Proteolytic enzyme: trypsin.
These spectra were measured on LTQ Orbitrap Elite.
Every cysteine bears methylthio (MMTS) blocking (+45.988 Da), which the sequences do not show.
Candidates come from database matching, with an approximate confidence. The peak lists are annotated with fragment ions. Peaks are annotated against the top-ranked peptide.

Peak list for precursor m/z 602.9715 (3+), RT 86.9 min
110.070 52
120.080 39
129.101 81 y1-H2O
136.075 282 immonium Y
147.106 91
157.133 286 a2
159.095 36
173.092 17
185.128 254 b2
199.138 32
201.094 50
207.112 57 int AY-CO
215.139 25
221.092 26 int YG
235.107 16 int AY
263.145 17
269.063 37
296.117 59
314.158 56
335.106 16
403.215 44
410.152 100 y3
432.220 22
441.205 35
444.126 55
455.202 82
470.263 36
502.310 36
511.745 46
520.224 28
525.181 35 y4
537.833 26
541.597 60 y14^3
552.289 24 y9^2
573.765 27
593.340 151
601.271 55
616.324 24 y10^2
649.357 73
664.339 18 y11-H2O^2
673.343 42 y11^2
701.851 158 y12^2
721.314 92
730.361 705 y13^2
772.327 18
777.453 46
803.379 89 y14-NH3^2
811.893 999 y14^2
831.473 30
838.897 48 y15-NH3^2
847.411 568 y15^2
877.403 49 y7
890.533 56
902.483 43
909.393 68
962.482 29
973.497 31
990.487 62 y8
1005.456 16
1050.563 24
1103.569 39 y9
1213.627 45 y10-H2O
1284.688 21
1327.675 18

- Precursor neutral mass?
  From (m/z − 1.00728) × 3 we get 1805.893 Da.

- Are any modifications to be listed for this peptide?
  No, none to report.

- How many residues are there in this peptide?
  16 residues long.

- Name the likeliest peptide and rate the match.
  IAYGGNQILRPVDNCK (near certain)